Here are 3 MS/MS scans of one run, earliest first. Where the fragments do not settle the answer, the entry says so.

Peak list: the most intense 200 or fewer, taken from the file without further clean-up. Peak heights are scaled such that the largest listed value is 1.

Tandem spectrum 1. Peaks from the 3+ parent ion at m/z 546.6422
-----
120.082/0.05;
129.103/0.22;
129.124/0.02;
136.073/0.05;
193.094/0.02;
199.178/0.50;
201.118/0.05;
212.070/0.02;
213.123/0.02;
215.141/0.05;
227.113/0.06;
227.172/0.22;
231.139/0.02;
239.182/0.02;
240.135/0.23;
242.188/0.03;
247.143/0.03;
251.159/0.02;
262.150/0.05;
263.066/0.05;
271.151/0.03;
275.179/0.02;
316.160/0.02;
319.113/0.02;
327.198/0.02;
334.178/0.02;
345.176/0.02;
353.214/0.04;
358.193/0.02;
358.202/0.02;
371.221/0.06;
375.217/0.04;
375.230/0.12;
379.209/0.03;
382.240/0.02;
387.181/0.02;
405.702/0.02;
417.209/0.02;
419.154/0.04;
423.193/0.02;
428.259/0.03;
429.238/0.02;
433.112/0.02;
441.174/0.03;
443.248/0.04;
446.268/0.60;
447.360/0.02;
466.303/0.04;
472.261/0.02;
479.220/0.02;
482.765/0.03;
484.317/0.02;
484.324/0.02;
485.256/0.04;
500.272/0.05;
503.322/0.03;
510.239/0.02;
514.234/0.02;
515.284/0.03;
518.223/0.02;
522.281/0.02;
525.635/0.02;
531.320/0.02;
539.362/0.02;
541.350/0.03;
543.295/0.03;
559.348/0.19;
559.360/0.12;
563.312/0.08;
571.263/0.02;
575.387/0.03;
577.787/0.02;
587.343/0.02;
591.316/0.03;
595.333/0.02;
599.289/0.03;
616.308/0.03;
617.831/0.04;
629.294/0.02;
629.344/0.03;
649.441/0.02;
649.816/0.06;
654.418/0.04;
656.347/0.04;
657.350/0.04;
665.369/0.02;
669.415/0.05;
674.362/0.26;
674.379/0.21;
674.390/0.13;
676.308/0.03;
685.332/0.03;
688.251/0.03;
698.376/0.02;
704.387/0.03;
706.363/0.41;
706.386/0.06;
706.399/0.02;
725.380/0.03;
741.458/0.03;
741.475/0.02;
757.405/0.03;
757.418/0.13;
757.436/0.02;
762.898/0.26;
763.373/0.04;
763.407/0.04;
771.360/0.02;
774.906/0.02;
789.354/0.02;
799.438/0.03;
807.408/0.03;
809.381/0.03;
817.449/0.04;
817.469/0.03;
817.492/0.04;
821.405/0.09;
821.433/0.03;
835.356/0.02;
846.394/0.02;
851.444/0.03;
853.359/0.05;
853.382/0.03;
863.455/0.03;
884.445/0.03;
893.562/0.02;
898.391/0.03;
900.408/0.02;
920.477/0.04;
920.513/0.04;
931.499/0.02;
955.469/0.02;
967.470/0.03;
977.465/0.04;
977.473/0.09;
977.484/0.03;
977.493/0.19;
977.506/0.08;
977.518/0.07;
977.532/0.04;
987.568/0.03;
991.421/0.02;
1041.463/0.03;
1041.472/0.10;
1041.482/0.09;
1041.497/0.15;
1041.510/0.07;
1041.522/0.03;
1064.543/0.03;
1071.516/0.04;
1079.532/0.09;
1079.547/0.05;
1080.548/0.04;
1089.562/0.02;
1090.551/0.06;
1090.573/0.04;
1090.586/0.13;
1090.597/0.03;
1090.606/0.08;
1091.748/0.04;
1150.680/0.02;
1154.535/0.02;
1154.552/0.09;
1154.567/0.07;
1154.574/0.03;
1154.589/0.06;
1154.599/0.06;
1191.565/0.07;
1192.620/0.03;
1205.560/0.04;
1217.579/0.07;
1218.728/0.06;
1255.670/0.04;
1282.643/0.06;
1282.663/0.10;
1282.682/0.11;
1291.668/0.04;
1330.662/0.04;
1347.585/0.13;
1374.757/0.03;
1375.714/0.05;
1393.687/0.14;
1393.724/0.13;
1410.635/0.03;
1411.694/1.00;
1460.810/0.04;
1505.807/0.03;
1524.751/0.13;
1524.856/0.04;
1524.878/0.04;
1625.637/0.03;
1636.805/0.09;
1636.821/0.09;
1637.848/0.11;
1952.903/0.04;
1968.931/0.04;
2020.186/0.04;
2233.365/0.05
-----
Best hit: LLEKLGYM[Oxidation]DLASRL
Est. probability: 90%
Alternatives: none
Mods: oxidation on M8
Share of listed intensity explained: 42%
Backbone bonds with an ion: 11 of 13
Residues the ladder does not order: S12-L14
Peak identities: {"136.073": "Imm-Y", "199.178": "a2", "227.172": "b2", "358.202": "y3-NH3", "375.230": "y3", "428.259": "y4-H2O", "429.238": "y4-NH3", "446.268": "y4", "466.303": "b4-H2O", "482.765": "b8++", "484.317": "b4", "541.350": "y5-H2O", "559.360": "y5", "577.787": "y10++", "654.418": "b6", "674.362": "y12-CH4SO++", "674.379": "y6", "706.363": "y12++", "757.418": "y7-CH4SO", "762.898": "y13++", "817.492": "b7", "821.405": "y7", "920.477": "y8-CH4SO", "977.506": "y9-CH4SO", "1041.497": "y9", "1079.547": "b9", "1080.548": "b9 isotope", "1090.586": "y10-CH4SO", "1154.589": "y10", "1192.620": "b10", "1282.682": "y11", "1393.724": "y12-H2O", "1411.694": "y12", "1460.810": "y13-CH4SO"}

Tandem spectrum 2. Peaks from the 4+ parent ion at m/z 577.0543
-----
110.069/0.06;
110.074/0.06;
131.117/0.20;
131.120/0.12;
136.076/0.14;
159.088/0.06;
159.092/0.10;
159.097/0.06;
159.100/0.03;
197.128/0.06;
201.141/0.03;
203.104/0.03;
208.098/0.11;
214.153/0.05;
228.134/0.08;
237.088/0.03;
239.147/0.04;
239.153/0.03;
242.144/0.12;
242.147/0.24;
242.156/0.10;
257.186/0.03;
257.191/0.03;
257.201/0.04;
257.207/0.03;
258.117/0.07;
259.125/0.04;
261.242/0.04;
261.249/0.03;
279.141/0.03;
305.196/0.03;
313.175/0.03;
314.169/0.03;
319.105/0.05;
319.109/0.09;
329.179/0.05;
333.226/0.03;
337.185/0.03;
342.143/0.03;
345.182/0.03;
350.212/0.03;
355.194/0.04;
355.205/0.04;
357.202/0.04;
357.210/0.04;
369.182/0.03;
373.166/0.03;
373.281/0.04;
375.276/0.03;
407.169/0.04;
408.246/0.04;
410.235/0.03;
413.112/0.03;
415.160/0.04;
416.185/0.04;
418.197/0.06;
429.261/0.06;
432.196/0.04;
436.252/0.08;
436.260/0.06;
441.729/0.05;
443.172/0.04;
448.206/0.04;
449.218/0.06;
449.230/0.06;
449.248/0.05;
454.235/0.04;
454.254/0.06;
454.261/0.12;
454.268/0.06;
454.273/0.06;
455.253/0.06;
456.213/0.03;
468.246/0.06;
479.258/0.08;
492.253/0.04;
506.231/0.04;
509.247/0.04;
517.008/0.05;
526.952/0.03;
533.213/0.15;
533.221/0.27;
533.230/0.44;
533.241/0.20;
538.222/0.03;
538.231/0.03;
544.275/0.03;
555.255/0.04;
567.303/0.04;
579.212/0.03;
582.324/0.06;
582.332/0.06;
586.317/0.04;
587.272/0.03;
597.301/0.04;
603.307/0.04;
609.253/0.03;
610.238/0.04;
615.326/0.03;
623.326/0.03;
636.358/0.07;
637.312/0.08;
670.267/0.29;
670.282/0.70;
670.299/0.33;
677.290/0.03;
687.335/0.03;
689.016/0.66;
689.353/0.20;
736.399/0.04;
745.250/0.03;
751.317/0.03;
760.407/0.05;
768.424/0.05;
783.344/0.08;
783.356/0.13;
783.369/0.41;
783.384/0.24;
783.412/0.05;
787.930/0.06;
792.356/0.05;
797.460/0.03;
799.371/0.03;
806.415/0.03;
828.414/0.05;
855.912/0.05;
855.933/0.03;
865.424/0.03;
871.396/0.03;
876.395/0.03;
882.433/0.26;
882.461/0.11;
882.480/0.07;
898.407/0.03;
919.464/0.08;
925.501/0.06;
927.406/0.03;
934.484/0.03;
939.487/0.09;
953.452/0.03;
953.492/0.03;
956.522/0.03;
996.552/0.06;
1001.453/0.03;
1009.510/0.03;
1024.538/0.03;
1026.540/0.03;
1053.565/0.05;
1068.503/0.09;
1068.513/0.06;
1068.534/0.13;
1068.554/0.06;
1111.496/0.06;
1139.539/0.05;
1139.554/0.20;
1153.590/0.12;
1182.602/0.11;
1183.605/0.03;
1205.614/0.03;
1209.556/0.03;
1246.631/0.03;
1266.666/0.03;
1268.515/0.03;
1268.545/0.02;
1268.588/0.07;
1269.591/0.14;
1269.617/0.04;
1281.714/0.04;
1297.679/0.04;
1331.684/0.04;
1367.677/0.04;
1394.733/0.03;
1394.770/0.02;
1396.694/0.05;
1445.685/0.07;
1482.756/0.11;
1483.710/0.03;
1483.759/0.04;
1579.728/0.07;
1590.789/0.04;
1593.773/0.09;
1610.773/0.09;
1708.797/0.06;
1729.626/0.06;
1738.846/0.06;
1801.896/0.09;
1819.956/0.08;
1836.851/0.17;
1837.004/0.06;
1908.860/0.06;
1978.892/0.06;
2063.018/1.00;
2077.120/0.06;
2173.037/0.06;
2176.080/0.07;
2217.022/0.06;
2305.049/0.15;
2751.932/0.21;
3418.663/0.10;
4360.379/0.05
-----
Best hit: LQPEKVQTLEAWVIHGGRED
Est. probability: 99%
Alternatives: none
Mods: none
Share of listed intensity explained: 24%
Backbone bonds with an ion: 11 of 19
Residues the ladder does not order: L1-Q2, P3-E4, K5-V6, T8-L9, G16-D20
Peak identities: {"110.069": "Imm-H", "159.092": "Imm-W", "214.153": "a2", "242.147": "b2", "258.117": "y5-H2O++", "314.169": "int(LEA)", "329.179": "int(VQT)", "337.185": "int(PEK-H2O)", "355.194": "int(PEK)", "357.210": "int(EKV)", "441.729": "y8++", "454.254": "b8-NH3++", "454.261": "int(PEKV)", "468.246": "b4", "533.230": "y5", "582.324": "int(PEKVQ)", "670.282": "y6", "783.369": "y7", "865.424": "y8-NH3", "882.433": "y8", "919.464": "y16++", "1068.513": "y9", "1139.554": "y10", "1268.588": "y11", "1482.756": "y13", "1483.759": "y13 isotope", "1593.773": "y14-NH3", "1610.773": "y14", "1819.956": "y16-H2O"}

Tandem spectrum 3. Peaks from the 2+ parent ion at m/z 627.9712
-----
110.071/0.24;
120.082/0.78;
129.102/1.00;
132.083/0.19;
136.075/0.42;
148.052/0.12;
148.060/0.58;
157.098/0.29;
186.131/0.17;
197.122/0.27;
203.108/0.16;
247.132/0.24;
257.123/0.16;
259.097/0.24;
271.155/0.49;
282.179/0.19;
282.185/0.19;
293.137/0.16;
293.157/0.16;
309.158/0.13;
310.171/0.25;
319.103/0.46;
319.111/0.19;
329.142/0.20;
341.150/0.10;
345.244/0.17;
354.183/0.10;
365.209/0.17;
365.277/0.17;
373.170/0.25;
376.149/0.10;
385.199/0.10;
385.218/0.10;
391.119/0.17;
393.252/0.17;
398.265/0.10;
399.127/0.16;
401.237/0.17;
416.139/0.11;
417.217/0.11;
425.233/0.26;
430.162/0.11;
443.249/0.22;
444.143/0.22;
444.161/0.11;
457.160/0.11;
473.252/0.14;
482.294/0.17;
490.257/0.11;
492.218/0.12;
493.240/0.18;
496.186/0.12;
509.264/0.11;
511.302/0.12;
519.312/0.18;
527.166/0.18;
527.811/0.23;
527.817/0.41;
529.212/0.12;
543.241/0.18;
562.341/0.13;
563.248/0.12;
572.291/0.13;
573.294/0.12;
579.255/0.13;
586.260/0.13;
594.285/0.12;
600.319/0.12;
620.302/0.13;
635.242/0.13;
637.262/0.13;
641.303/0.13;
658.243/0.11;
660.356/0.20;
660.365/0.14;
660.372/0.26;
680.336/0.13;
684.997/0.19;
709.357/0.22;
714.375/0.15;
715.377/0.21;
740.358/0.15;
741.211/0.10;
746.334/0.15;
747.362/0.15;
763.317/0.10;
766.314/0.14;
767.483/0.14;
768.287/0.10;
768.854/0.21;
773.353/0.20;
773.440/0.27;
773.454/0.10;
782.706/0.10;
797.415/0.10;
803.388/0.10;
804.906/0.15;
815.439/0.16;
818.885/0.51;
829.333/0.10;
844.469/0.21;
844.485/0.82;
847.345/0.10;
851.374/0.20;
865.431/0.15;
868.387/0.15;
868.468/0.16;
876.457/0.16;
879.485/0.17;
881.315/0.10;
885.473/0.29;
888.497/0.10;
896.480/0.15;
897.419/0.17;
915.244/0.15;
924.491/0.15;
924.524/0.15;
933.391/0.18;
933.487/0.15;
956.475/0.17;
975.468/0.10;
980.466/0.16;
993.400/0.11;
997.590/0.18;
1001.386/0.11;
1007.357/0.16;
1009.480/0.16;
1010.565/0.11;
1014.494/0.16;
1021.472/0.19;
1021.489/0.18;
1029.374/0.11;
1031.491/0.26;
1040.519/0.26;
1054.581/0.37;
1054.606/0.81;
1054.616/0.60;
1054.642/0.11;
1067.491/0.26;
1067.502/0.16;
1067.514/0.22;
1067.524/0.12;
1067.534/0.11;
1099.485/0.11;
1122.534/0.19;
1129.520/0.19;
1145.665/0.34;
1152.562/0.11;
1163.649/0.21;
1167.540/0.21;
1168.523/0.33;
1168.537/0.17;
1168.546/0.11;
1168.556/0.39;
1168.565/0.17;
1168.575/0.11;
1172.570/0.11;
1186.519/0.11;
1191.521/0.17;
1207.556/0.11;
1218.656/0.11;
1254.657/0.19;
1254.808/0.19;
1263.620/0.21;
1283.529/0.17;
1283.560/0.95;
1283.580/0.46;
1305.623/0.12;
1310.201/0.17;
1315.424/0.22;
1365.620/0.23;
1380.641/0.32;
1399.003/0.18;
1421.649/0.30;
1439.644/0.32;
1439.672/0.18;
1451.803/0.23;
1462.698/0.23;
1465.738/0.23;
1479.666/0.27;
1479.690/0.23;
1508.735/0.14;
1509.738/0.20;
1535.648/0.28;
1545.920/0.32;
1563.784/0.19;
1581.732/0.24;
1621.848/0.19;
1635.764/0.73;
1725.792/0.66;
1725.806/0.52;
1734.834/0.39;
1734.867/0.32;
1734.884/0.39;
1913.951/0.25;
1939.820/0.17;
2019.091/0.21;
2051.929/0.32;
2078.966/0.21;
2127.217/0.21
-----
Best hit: no confident match

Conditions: Species: Homo sapiens. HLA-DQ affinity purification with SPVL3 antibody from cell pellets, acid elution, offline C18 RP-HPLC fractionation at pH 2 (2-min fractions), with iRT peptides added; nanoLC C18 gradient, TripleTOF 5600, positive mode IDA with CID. Experimental condition: run type: fraction series; strain: IHW09061; material: HLA-homozygous B lymphoblastoid cells; medium: RPMI with 15% fetal bovine serum and sodium pyruvate; extract: HLA-DQ-bound peptides (SPVL3 antibody affinity eluate); fraction: RP-HPLC fraction 24. Which protease was used? None; the peptides were measured undigested. Recorded on TripleTOF 5600.